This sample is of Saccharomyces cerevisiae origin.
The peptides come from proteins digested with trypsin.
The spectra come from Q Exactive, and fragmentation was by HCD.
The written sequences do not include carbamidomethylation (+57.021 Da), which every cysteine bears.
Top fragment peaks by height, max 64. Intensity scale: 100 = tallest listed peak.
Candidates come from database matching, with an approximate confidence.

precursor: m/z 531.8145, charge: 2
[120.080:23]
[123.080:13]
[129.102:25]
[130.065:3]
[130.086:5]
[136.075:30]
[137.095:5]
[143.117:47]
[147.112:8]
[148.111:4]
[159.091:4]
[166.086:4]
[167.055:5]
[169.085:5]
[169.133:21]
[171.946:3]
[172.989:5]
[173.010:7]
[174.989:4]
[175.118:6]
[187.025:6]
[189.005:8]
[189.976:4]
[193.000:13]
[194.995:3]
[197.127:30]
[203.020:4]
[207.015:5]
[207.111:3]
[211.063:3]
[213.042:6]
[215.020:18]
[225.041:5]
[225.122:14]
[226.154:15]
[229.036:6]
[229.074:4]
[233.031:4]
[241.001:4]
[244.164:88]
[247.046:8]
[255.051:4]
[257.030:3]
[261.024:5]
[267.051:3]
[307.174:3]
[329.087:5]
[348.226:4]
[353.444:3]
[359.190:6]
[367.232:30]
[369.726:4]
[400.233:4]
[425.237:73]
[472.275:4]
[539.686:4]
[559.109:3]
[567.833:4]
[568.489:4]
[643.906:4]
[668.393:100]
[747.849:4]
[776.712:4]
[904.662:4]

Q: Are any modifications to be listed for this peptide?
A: Yes, it is modified: cyclisation to pyroglutamate on the N-terminus.

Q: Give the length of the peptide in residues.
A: Peptide length = 10 residues.

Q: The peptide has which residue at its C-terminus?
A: Lysine, written K.

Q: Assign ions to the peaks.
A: {"129.102": "y1-H2O", "130.086": "y1-NH3", "147.112": "y1", "197.127": "a2", "207.111": "b2-H2O", "225.122": "b2", "226.154": "y2-H2O", "244.164": "y2", "359.190": "y3", "367.232": "internal GIPV", "425.237": "internal PVID", "472.275": "y4", "668.393": "y6"}

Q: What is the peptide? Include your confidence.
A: {"(pyro)-QIGIPVIDPK": "99%"}

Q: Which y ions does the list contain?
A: y1, y2, y3, y4 and y6.